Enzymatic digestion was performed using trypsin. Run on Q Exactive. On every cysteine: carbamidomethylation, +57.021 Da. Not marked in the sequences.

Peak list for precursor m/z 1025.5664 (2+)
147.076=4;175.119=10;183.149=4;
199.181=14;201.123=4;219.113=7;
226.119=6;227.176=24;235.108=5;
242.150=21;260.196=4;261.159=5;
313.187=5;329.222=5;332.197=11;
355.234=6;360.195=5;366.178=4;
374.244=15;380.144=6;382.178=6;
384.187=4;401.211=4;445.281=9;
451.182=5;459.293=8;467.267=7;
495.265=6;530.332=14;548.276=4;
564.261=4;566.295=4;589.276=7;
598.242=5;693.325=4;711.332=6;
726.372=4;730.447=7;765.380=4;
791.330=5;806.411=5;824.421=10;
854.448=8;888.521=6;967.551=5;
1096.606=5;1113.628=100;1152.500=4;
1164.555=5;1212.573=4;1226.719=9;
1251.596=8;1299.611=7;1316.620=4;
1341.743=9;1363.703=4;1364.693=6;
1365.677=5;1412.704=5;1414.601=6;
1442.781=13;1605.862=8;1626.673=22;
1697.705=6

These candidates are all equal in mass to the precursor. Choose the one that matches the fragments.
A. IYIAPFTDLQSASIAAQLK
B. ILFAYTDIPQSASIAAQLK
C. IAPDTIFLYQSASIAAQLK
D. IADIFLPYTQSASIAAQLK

Chosen: B (ILFAYTDIPQSASIAAQLK). b and y ion matches: 5 for A, 14 for B, 5 for C and 5 for D.

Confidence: 99%
Explained peaks: 199.181 -> a2, 201.123 -> int SI, 219.113 -> int FA, 226.119 -> int PQ, 227.176 -> b2, 235.108 -> int AY, 242.150 -> int QL, 260.196 -> y2, 261.159 -> int LF, 313.187 -> int AQL, 332.197 -> int LFA, 374.244 -> b3, 380.144 -> int YTD, 382.178 -> int FAY, 384.187 -> int PQSA, 445.281 -> b4, 451.182 -> int AYTD, 459.293 -> y4, 495.265 -> int LFAY, 530.332 -> y5, 730.447 -> y7, 806.411 -> b7-H2O, 824.421 -> b7, 888.521 -> y9, 1096.606 -> y11-NH3, 1113.628 -> y11, 1226.719 -> y12, 1341.743 -> y13, 1442.781 -> y14, 1605.862 -> y15